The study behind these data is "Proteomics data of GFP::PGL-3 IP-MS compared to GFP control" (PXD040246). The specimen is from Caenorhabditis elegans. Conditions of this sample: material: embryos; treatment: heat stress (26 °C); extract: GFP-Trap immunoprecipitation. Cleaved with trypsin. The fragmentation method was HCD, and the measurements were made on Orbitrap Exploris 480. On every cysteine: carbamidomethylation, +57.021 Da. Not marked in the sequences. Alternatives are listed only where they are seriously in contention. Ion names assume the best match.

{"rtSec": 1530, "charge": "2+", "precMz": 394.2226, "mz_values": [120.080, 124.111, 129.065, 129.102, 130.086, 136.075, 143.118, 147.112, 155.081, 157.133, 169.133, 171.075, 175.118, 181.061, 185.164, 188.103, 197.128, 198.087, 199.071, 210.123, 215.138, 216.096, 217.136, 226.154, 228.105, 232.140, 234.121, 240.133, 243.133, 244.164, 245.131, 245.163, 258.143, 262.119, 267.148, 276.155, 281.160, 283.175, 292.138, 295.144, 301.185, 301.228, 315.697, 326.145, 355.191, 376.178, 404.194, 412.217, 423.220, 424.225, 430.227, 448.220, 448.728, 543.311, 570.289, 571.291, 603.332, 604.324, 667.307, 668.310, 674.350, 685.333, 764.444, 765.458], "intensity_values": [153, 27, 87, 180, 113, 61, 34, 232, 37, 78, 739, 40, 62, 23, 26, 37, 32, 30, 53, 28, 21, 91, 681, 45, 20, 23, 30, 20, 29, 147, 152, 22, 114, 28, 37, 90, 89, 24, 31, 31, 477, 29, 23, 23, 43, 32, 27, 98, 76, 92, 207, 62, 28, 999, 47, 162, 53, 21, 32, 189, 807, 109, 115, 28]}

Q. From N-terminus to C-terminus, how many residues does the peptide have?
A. 7 residues.

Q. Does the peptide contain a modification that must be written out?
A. None.

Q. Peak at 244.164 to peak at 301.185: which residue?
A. Gap 57.021: glycine (G), residue mass 57.021.

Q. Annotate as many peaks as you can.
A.
y1	147.112
y2	244.164
y3	301.185
y4	430.227
y5	543.311
y6	674.350
b2	245.131
y1-H2O	129.102
y1-NH3	130.086
y2-H2O	226.154
y3-H2O	283.175
y4-H2O	412.217
a2	217.136
int. GP	155.081
int. IE-CO	215.138
int. IE	243.133

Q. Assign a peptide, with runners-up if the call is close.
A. LMIEGPK - 99%

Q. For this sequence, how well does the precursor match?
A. The theoretical value, m/z 394.2228, yields a relative error of -0.4 ppm.